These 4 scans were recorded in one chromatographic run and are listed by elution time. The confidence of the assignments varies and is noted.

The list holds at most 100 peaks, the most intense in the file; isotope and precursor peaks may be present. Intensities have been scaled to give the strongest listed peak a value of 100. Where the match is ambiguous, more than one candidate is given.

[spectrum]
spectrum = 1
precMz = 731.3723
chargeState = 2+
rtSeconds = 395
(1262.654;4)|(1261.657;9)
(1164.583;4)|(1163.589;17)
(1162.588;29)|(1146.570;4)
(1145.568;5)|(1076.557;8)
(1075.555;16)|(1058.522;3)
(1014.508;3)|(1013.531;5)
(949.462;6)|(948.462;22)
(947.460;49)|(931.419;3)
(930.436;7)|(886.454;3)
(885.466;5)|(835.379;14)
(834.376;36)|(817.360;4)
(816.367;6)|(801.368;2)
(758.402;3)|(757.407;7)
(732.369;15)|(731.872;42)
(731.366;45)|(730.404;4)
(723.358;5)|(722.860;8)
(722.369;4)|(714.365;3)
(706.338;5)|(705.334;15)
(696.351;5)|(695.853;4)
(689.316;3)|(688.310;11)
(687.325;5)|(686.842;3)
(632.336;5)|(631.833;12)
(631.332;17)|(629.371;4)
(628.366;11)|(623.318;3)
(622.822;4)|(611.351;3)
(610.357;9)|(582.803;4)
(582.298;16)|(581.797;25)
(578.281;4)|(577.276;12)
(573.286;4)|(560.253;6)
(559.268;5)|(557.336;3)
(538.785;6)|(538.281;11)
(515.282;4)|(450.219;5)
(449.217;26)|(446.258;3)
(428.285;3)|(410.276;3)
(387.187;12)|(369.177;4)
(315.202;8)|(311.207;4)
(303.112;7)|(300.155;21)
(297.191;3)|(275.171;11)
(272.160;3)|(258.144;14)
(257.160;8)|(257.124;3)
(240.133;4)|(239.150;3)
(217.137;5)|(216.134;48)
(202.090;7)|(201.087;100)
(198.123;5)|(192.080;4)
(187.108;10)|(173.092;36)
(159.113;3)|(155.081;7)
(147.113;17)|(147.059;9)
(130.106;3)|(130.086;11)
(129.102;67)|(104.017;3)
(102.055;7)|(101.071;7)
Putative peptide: AEVSKLEQQC(pam)QK (very likely)
Modified residues: propionamide on C10
Mass error: +0.5 ppm
Source protein: Nuclear mitotic apparatus protein 1 (NUMA1, Q14980)
Location: 1127-1138
Order taken from the database: none
Peak assignments: 101.07 imm Q, 102.06 imm E, 129.10 y1-H2O, 130.09 y1-NH3, 130.11 y1-H2O M+1, 147.11 y1, 159.11 internal VS-CO, 173.09 a2, 187.11 internal VS, 198.12 internal SK-H2O, 201.09 b2, 202.09 b2 M+1, 216.13 internal SK, 217.14 internal SK M+1, 257.12 internal QQ, 257.16 y2-H2O, 258.14 y2-NH3, 272.16 a3, 275.17 y2, 297.19 internal VSK-H2O, 300.16 b3, 303.11 internal QC(pam), 315.20 internal VSK, 369.18 b4-H2O, 387.19 b4, 428.29 internal VSKL, 449.22 y3, 450.22 y3 M+1, 515.28 b5, 538.28 y8++, 538.79 y8++ M+1, 559.27 y4-H2O, 560.25 y4-NH3, 573.29 y9-NH3++, 577.28 y4, 578.28 y4 M+1, 581.80 y9++, 582.30 y9++ M+1, 582.80 y9++ M+2, 610.36 b6-H2O, 622.82 y10-NH3++, 623.32 y10-NH3++ M+1, 628.37 b6, 629.37 b6 M+1, 631.33 y10++, 631.83 y10++ M+1, 632.34 y10++ M+2, 686.84 y11-H2O++, 688.31 y5-NH3, 689.32 y5-NH3 M+1, 695.85 y11++, 696.35 y11++ M+1, 705.33 y5, 706.34 y5 M+1, 722.37 parent-H2O++, 722.86 parent-NH3++, 723.36 parent-NH3++ M+1, 757.41 b7, 816.37 y6-H2O, 834.38 y6, 835.38 y6 M+1, 885.47 b8, 930.44 y7-NH3, 947.46 y7, 948.46 y7 M+1, 949.46 y7 M+2, 1013.53 b9, 1058.52 y8-NH3, 1075.56 y8, 1076.56 y8 M+1, 1145.57 y9-NH3, 1146.57 y9-NH3 M+1, 1162.59 y9, 1163.59 y9 M+1, 1164.58 y9 M+2, 1261.66 y10, 1262.65 y10 M+1

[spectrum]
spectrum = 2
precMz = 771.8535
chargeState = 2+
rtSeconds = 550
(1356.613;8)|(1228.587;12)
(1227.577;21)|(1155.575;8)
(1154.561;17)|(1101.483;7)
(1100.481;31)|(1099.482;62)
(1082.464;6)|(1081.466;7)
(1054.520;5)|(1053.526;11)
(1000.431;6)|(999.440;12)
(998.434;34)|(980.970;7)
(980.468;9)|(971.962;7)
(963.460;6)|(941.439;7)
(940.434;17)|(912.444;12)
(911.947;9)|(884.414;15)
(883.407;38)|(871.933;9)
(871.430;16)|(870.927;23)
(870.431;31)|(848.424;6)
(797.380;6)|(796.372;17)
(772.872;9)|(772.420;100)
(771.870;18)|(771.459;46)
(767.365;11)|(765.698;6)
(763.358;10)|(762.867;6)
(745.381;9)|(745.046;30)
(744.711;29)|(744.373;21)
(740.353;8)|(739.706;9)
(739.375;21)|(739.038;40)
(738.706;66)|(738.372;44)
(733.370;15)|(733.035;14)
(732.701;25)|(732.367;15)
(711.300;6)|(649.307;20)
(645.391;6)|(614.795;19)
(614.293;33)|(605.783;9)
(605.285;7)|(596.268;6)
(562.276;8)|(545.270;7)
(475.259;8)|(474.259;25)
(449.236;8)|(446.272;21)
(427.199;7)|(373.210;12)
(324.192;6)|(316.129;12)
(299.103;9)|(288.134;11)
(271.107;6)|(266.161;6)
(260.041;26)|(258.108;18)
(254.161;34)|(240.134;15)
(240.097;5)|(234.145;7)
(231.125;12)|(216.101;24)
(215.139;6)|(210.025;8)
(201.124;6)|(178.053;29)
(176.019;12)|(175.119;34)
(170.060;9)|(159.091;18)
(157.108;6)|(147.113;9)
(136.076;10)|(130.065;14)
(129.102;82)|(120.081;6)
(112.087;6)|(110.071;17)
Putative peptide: WEKTDSFSC(pam)NVR (likely)
Peak assignments: 112.09 imm R-NH3, 120.08 imm F, 157.11 y1-H2O, 159.09 imm W, 175.12 y1, 288.13 a2, 316.13 b2, 427.20 b3-NH3, 545.27 b4, 562.28 y4, 605.29 y10-H2O++, 605.78 y10-NH3++, 614.29 y10++, 614.80 y10++ M+1, 649.31 y5, 796.37 y6, 797.38 y6 M+1, 883.41 y7, 884.41 y7 M+1, 998.43 y8, 999.44 y8 M+1, 1081.47 y9-H2O, 1082.46 y9-H2O M+1, 1099.48 y9, 1100.48 y9 M+1, 1101.48 y9 M+2, 1227.58 y10, 1228.59 y10 M+1, 1356.61 y11

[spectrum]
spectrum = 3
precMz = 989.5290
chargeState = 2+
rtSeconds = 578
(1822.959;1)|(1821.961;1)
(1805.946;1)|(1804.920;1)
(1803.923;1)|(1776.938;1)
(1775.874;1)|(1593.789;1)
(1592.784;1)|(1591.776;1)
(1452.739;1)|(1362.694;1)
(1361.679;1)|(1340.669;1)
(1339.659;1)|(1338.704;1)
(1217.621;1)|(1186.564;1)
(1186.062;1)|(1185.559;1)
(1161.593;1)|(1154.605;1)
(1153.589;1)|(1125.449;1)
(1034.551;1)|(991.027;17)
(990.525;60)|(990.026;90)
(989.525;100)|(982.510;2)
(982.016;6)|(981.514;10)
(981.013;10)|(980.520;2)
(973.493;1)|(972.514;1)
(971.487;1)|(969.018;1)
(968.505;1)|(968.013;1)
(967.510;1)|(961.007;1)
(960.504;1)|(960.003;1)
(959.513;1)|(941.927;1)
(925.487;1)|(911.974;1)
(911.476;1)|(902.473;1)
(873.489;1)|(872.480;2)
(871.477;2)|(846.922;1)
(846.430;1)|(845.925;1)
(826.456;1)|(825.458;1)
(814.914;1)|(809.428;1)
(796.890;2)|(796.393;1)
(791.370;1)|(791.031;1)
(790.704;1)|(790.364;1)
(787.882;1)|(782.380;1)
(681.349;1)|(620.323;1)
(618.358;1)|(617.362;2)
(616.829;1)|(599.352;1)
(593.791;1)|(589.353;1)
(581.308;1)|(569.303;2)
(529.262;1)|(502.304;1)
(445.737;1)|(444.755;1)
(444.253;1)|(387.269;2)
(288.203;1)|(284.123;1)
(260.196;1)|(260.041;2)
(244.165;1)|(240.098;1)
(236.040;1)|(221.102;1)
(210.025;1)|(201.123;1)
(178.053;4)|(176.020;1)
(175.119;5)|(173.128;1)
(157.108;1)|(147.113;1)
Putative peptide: RLQQLGEAHQAETEVLR (near certain)
Modified residues: none
Mass error: +2.2 ppm
Source protein: Nuclear mitotic apparatus protein 1 (NUMA1, Q14980)
Location: 770-786
Order taken from the database: L2-Q4, G6-E7, A8-Q10, T13-E14
Peak assignments: 157.11 y1-H2O, 175.12 y1, 288.20 y2, 387.27 y3, 581.31 b10++, 599.35 y5-H2O, 616.83 b11++, 617.36 y5, 681.35 b12++, 782.38 y14-NH3++, 787.88 b14-NH3++, 796.39 b14++, 796.89 b14++ M+1, 825.46 b7, 826.46 b7 M+1, 845.93 b15++, 846.43 b15++ M+1, 902.47 b16++, 911.48 y16++, 911.97 y16++ M+1, 980.52 parent-H2O++, 981.01 parent-NH3++, 981.51 parent-NH3++ M+1, 982.02 parent-NH3++ M+2, 982.51 parent-NH3++ M+3, 989.53 parent++, 990.03 parent++ M+1, 990.53 parent++ M+2, 991.03 parent++ M+3, 1153.59 y10, 1161.59 b10, 1339.66 y12, 1340.67 y12 M+1, 1361.68 b12, 1362.69 b12 M+1, 1452.74 y13, 1591.78 b14, 1592.78 b14 M+1, 1593.79 b14 M+2, 1803.92 b16, 1804.92 b16 M+1, 1821.96 y16, 1822.96 y16 M+1

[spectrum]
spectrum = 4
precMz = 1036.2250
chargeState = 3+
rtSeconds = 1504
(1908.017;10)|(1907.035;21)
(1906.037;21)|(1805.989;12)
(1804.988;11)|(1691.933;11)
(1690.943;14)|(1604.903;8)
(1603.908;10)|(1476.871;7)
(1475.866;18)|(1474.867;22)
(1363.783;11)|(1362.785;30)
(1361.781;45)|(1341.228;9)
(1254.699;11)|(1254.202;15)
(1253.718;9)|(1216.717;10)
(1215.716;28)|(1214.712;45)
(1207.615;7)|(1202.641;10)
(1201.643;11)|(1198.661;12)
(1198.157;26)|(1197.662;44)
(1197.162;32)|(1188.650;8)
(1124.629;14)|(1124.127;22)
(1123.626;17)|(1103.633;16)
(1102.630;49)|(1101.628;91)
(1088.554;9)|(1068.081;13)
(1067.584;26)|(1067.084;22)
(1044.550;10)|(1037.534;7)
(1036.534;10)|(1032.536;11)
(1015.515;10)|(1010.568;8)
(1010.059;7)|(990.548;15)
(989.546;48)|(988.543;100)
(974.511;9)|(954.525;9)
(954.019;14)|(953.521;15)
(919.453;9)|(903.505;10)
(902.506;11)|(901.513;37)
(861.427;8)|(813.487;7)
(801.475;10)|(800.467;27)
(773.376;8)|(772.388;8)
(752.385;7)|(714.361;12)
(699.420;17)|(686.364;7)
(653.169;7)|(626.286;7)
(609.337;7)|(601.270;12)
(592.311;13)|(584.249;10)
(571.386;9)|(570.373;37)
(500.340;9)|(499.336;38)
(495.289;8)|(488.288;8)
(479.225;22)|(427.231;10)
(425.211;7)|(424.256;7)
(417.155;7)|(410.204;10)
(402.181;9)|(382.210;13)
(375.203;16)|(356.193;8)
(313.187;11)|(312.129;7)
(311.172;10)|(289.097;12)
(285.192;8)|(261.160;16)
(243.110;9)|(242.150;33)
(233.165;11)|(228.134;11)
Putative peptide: ALGANC(pam)IFLNITNSELFILSTTEAPVKR (likely)
Peak assignments: 228.13 internal LN, 233.17 internal IF-CO, 242.15 b3, 243.11 internal GAN, 261.16 internal IF, 285.19 a4, 289.10 internal NC(pam), 313.19 b4, 356.19 internal LGAN, 375.20 internal FLN, 402.18 internal NC(pam)I, 410.20 b5-NH3, 417.16 internal GANC(pam), 427.23 b5, 488.29 internal IFLN, 499.34 y4, 500.34 y4 M+1, 570.37 y5, 584.25 b6-NH3, 686.36 a7, 699.42 y6, 714.36 b7, 800.47 y7, 801.48 y7 M+1, 861.43 b8, 901.51 y8, 953.52 y17++, 954.02 y17++ M+1, 954.53 y17++ M+2, 974.51 b9, 988.54 y9, 989.55 y9 M+1, 990.55 y9 M+2, 1010.06 y18++, 1010.57 y18++ M+1, 1067.08 y19++, 1067.58 y19++ M+1, 1068.08 y19++ M+2, 1088.55 b10, 1101.63 y10, 1102.63 y10 M+1, 1103.63 y10 M+2, 1123.63 y20++, 1124.13 y20++ M+1, 1124.63 y20++ M+2, 1188.65 y21-NH3++, 1197.16 y21++, 1197.66 y21++ M+1, 1198.16 y21++ M+2, 1198.66 y21++ M+3, 1201.64 b11, 1202.64 b11 M+1, 1214.71 y11, 1215.72 y11 M+1, 1216.72 y11 M+2, 1361.78 y12, 1362.79 y12 M+1, 1363.78 y12 M+2, 1474.87 y13, 1475.87 y13 M+1, 1476.87 y13 M+2, 1603.91 y14, 1604.90 y14 M+1, 1690.94 y15, 1691.93 y15 M+1, 1804.99 y16, 1805.99 y16 M+1, 1906.04 y17, 1907.04 y17 M+1

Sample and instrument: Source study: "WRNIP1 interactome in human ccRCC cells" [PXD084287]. The biological material was derived from Homo sapiens. Recorded for this sample: strain: 786-O; material: cell lysate immunoprecipitate; health: clear cell renal cell carcinoma; treatment: MG132; time: 6 h; extract: anti-WRNIP1 immunoprecipitation. Peptides were produced with trypsin as the protease. Precursors were fragmented using HCD; instrument: Q Exactive HF.